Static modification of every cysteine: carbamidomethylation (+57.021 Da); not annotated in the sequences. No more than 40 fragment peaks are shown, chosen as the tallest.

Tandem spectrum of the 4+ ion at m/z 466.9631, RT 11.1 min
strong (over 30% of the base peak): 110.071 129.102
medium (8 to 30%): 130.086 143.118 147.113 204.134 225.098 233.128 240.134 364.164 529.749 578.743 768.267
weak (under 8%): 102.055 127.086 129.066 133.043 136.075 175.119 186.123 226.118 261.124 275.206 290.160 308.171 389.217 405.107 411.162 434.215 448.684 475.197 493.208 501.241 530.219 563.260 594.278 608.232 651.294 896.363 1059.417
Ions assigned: 129.102 [y1-H2O] | 110.071 [Imm-H] | 143.118 [a2] | 768.267 [y6] | 578.743 [y9++] | 233.128 [int PY-CO] | 130.086 [y1-NH3] | 147.113 [y1] | 364.164 [y3] | 225.098 [int HS] | 204.134 [y2] | 290.160 [b3-H2O] | 896.363 [y7] | 136.075 [Imm-Y] | 308.171 [b3] | 102.055 [Imm-E] | 608.232 [y5] | 411.162 [int HSGE] | 133.043 [Imm-C(cam)] | 475.197 [y4-H2O] | 493.208 [y4] | 261.124 [int PY] | 448.684 [y7++] | 530.219 [y8++] | 1059.417 [y8] | 186.123 [y2-H2O] | 563.260 [b6-H2O] | 434.215 [b5-H2O] | 405.107 [int CDE] | 389.217 [int KPY]
Shortlist:
#1 GIHSGEKPYKCDECGK (99%)
PTMs: only the fixed ones; Formula: C77H121N23O27S2; Monoisotopic mass: 1863.8244 Da; Intensity explained: 87%; Precursor neutral mass: 1863.823 Da

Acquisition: Sample conditions: run type: standard. The experiment used HCD for fragmentation. Material: synthetic peptides.